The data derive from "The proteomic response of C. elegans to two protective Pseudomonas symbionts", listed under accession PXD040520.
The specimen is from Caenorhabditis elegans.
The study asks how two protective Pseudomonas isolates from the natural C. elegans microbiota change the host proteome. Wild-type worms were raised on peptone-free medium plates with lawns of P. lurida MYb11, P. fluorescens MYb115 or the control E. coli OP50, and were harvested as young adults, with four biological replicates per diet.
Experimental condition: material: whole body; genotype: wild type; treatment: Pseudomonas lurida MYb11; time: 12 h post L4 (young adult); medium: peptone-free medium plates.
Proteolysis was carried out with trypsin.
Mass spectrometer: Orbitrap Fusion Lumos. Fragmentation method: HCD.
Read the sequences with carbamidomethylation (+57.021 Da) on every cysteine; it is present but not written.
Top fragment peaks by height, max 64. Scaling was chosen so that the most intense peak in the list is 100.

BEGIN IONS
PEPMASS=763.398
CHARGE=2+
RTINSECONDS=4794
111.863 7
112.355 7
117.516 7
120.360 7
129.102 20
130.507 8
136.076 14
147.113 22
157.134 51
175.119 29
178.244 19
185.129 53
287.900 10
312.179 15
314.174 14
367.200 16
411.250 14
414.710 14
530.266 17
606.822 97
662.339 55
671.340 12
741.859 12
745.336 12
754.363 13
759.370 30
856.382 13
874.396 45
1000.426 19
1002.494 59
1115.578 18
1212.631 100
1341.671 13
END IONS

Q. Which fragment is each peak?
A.
- 147.113: y1 +K
- 367.200: y3 +GY
- 530.266: y4 +Y
- 759.370: y6 +TQ
- 874.396: y7 +D
- 1002.494: y8 +K
- 1115.578: y9 +L
- 1212.631: y10 +P
- 606.822: y10++
- 1341.671: y11 +E
- 671.340: y11++
- 185.129: b2 +AL
- 314.174: b3 +E
- 129.102: y1-H2O
- 856.382: y7-H2O
- 662.339: y11-H2O++
- 157.134: a2
- 136.076: imm(Y)

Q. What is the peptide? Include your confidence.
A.
#1 ALEPLKDTQYGYK, probability 0.99

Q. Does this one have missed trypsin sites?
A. The chain stayed uncut after K6, which makes 1.